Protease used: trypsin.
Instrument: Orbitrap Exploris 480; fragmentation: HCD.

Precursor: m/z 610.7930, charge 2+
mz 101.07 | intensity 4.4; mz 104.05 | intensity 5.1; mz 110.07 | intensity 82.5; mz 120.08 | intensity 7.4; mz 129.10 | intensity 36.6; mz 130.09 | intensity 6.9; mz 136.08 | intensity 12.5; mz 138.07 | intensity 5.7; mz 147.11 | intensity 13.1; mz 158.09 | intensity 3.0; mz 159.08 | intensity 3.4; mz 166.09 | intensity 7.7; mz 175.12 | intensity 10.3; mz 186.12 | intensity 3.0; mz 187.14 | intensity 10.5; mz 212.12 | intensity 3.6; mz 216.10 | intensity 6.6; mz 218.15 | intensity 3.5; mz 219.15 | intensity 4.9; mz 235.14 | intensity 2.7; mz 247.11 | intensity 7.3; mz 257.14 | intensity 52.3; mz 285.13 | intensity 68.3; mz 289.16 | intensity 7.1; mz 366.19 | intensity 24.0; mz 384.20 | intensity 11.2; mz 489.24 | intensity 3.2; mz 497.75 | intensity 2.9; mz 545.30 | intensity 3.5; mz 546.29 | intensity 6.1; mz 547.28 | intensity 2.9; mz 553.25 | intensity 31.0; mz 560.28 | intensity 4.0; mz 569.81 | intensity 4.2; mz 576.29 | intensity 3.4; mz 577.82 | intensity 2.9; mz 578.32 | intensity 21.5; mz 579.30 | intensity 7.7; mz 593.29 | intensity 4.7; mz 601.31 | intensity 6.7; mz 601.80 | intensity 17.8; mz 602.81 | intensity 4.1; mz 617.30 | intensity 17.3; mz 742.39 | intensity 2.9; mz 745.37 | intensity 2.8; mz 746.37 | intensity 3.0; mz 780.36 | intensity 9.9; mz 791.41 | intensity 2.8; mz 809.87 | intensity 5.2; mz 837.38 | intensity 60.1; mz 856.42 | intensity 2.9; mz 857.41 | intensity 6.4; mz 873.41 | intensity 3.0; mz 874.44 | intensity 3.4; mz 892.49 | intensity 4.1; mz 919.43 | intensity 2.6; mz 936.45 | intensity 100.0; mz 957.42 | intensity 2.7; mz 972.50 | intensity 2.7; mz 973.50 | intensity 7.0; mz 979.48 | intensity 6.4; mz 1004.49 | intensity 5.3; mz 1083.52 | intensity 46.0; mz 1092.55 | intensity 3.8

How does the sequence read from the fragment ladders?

Precursor at m/z 610.7930 and 2+, hence neutral mass 1219.571 Da.

y series read C-terminus first; origin at water plus a proton (19.018):
y1 175.12: +156.10 = R
y ion 289.16: +114.04 = tentatively N, or G + G
y ion 489.24: +200.08 = possibly A + E
y ion 560.28: +71.04 = A
y ion 617.30: +57.02 = G
y ion 780.36: +163.06 = Y
y ion 837.38: +57.02 = G
y ion 936.45: +99.07 = V
y ion 1083.52: +147.07 = F
What remains between the final y ion and the whole peptide (MH+)? 137.06 = H

Series: b; read from: N-terminus; start: a proton (1.007):
b2 285.13: +284.12 = possibly F + H
b3 384.20: +99.07 = V

Putting the steps together: HFVGYGA[200.08 Da][114.04 Da]R. This is not a full sequence.

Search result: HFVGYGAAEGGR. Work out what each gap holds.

200.08: AE, 200.080 by calculation
114.04: GG, 114.043 by calculation
Calculated mass 1219.573 Da; observed 1219.571 Da.

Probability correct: 0.99
Peak assignments: 110.07 imm H, 120.08 imm F, 136.08 imm Y, 158.09 y1-NH3, 175.12 y1, 257.14 a2, 285.13 b2, 289.16 y3, 366.19 b3-H2O, 384.20 b3, 489.24 y5, 560.28 y6, 617.30 y7, 780.36 y8, 837.38 y9, 919.43 y10-NH3, 936.45 y10, 1083.52 y11